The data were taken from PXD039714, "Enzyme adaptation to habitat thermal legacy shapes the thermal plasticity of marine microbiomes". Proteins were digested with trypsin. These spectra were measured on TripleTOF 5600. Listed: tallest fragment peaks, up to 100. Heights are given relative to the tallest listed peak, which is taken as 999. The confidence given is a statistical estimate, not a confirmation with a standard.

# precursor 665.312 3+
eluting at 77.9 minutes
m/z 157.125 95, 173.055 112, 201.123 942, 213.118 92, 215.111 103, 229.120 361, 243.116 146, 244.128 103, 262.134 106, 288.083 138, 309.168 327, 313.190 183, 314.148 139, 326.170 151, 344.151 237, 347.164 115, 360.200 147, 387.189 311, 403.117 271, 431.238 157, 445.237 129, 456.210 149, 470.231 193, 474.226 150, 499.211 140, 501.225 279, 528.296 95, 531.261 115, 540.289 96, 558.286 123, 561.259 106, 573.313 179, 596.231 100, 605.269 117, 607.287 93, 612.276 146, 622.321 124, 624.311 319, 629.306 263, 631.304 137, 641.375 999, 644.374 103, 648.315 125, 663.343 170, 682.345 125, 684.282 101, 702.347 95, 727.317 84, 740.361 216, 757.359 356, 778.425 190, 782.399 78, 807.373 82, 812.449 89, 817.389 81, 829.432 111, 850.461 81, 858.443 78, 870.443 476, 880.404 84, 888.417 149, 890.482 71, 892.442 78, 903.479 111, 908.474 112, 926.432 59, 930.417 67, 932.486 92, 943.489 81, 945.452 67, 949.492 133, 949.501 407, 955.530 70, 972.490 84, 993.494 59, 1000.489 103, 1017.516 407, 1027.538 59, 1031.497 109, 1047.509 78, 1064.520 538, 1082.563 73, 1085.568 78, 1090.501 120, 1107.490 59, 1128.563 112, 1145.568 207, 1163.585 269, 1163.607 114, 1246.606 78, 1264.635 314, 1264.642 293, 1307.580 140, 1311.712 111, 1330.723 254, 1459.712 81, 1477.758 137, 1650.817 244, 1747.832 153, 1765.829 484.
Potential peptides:
  DLDGDDVTVDGNHPLAGQR 0.50
  DIDGDDVTVDGNHPLAGQR 0.50
Mass alone cannot separate the I and L versions.
Assignments, assuming the first: 201.12 is a2 | 229.12 is b2 | 288.08 is int. DGD | 344.15 is b3 | 360.20 is y3 | 431.24 is y4 | 624.31 is y12-17(2+) | 641.38 is y6 | 682.35 is y13(2+) | 778.43 is y7 | 817.39 is y16-17(2+) | 930.42 is b9 | 932.49 is y9-17 | 949.49 is y9 | 1047.51 is y10-17 | 1064.52 is y10 | 1145.57 is y11-18 | 1163.59 is y11 | 1246.61 is y12-18 | 1264.64 is y12 | 1747.83 is y17-18 | 1765.83 is y17
Probable second peptide in the scan: LAQFLQQNPDR (2+), giving 313.19 is b3 | 629.31 is y5 | 757.36 is y6 | 870.44 is y7 | 1017.52 is y8